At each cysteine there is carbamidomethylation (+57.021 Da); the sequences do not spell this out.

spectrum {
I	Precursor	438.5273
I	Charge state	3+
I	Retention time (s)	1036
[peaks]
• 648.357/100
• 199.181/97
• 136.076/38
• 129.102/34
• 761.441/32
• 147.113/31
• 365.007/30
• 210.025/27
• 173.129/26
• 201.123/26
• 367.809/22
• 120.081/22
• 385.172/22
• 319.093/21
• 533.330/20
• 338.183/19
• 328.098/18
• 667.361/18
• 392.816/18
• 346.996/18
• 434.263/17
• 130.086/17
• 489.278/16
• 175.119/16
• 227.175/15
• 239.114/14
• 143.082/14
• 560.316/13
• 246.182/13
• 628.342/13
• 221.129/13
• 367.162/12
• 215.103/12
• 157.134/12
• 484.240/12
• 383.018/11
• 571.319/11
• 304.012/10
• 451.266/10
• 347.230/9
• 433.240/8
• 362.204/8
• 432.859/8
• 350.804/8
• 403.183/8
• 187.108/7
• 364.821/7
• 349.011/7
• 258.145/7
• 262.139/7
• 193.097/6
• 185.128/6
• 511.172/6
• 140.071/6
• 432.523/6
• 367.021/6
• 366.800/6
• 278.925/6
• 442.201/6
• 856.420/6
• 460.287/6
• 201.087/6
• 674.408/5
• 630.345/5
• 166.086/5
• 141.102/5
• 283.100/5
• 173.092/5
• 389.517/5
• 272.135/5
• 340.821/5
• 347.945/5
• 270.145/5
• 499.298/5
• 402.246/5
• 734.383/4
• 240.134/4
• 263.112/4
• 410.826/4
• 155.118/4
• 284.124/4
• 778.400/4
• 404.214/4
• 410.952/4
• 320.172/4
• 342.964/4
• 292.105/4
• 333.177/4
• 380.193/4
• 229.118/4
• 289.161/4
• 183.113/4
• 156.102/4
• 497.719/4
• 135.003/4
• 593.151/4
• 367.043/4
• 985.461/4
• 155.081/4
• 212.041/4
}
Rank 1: ETAEADVASLNR + a calcium ion in place of two protons (+37.947 Da) (site open) (prob. 40%)
Peak labels: y1 (175.119), y2 (289.161), y3 (402.246), y4 (489.278), y5 (560.316), y8 2+ (442.201), y2-NH3 (272.135), y9-H2O 2+ (497.719), b3-H2O (284.124), parent-H2O 3+ (432.523), parent-H2O 3+ isotope (432.859)

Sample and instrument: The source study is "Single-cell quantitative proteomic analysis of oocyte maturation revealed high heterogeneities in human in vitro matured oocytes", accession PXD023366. The sample comes from Homo sapiens. Enzymatic digestion was performed using trypsin. Acquired on Q Exactive HF with HCD.